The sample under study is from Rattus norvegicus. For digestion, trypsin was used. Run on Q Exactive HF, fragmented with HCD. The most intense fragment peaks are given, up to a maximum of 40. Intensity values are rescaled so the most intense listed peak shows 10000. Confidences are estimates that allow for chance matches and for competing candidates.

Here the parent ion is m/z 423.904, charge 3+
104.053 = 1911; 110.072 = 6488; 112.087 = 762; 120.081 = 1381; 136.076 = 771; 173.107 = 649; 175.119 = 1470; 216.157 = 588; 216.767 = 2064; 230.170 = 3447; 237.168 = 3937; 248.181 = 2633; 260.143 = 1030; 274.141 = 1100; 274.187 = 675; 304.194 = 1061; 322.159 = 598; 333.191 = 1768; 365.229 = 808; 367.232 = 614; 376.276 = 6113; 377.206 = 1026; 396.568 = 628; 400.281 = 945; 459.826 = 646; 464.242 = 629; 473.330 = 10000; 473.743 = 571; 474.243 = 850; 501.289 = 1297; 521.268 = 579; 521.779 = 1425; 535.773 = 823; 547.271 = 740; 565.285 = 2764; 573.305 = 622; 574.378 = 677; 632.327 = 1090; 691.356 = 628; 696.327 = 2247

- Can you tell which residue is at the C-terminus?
  K, lysine.

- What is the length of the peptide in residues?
  It contains 7 residues.

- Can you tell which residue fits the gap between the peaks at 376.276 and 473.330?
  Observed difference: 97.054. Matching residue: proline (P). Residue mass: 97.053.

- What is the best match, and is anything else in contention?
  (tmt)-M(ox)STMTPK(tmt) - confident, 99%

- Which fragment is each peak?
  m/z 473.330: y2
m/z 376.276: y1
m/z 237.168: y2(2+)
m/z 230.170: whole tag
m/z 565.285: b3
m/z 696.327: b4
m/z 104.053: Imm-M
m/z 501.289: b3-CH4SO
m/z 632.327: b4-CH4SO
m/z 377.206: b1
m/z 547.271: b3-H2O
m/z 574.378: y3
m/z 464.242: b2

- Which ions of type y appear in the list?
  y1, y2 and y3.

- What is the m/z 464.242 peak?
  It is b2 at m/z 464.242: the first 2 residues (MS), charge 1+.